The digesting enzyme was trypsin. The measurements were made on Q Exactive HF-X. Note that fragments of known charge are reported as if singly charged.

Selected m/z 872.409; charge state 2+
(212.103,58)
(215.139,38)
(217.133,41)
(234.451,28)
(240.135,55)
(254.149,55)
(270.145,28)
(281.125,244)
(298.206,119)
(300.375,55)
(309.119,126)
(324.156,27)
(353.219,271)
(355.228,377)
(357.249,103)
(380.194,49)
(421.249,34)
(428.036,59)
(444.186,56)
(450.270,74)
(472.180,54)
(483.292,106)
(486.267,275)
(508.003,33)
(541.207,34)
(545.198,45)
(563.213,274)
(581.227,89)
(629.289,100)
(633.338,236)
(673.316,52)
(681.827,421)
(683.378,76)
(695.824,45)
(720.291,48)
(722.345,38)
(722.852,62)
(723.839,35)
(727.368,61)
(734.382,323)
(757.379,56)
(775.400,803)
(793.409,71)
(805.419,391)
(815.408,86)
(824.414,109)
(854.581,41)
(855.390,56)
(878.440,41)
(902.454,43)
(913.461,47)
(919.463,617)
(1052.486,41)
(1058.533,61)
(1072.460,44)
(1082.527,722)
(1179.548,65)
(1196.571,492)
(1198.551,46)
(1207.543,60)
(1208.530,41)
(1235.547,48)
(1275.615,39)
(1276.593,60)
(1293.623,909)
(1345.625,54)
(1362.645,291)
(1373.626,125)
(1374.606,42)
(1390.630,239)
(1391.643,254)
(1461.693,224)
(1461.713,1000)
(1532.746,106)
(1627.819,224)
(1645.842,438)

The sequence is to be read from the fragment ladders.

With a charge of 2+, the precursor at m/z 872.409 amounts to 1742.803 Da as a neutral molecule.

Reading from the C-terminal end, the y series starts at water plus a proton (19.018):
y 298.206: +279.188 = an unread stretch
y 355.228: +57.022 = G
y 486.267: +131.039 = M
y 633.338: +147.071 = F
y 734.382: +101.044 = T
y 805.419: +71.037 = A
y 919.463: +114.044 = N
y 1082.527: +163.064 = Y
y 1196.571: +114.044 = N
y 1293.623: +97.052 = P
MH+ - last y ion: 450.19 = an unread stretch

Partial sequence: [gap 450.19]PNYNATFMG[gap 279.188].

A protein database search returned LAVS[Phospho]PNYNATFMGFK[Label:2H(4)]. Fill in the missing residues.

450.19 = LAVS[Phospho] (calculated 450.188)
279.188 = FK[Label:2H(4)] (calculated 279.188)
Total: 1742.804 Da calculated, 1742.803 Da from the precursor.

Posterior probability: 0.99
Peak identities: y2 298.206, y3 355.228, y4 486.267, y5 633.338, y6 734.382, y7 805.419, y8 919.463, y9 1082.527, y10 1196.571, y11 1293.623, y10-17 1179.548, y11-18 1275.615, y11-17 1276.593, y12-98 1362.645, y12-98^2 681.827, y13-98 1461.713, y14-98 1532.746, b4-98 353.219, b5-98 450.270, internal PN 212.103